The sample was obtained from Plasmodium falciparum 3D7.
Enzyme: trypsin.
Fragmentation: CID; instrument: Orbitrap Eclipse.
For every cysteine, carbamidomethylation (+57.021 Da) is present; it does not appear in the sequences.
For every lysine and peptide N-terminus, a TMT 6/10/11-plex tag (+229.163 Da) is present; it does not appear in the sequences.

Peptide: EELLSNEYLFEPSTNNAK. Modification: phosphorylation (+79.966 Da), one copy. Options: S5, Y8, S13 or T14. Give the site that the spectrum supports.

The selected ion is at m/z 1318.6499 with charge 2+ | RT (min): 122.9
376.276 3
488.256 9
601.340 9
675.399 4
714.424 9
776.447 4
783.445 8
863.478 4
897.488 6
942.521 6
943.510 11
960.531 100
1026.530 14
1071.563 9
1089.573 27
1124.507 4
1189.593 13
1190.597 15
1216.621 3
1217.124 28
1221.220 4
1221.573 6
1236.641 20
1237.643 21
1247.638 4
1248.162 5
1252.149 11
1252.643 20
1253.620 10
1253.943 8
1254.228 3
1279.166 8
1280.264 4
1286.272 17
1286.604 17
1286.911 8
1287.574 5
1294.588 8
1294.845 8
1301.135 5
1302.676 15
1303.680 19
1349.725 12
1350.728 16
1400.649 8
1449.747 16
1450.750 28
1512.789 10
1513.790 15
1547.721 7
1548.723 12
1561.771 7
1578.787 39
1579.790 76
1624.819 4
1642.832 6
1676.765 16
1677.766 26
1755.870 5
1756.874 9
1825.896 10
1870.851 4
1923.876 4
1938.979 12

Site assignment: S5 (EELLS(+79.97)NEYLFEPSTNNAK). S5 accounts for b(7) at 1124.507, y(11) at 1512.789 and y(13) at 1755.870, which Y8 cannot do. Fits S5, not S13: y(7) at 960.531, y(8) at 1089.573 and y(9) at 1236.641. For y(7) at 960.531, y(8) at 1089.573 and y(9) at 1236.641, S5 gives a match and placement on T14 gives none.

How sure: very high
Assignments: 376.276 -> y(1), 675.399 -> y(4), 776.447 -> y(5), 863.478 -> y(6), 960.531 -> y(7), 1089.573 -> y(8), 1236.641 -> y(9), 1349.725 -> y(10), 1512.789 -> y(11), 1755.870 -> y(13), 488.256 -> b(2), 601.340 -> b(3), 714.424 -> b(4), 1124.507 -> b(7), 1287.574 -> b(8), 1400.649 -> b(9), 1547.721 -> b(10), 1676.765 -> b(11), 942.521 -> y(7)-H2O, 943.510 -> y(7)-NH3, 1071.563 -> y(8)-H2O, 1624.819 -> y(12)-NH3, 783.445 -> b(5)-H3PO4, 897.488 -> b(6)-H3PO4, 1026.530 -> b(7)-H3PO4, 1189.593 -> b(8)-H3PO4, 1302.676 -> b(9)-H3PO4, 1449.747 -> b(10)-H3PO4, 1578.787 -> b(11)-H3PO4, 1190.597 -> b(8)-H3PO4 M+1, 1237.643 -> y(9) M+1, 1303.680 -> b(9)-H3PO4 M+1, 1350.728 -> y(10) M+1, 1513.790 -> y(11) M+1, 1548.723 -> b(10) M+1, 1677.766 -> b(11) M+1, 1756.874 -> y(13) M+1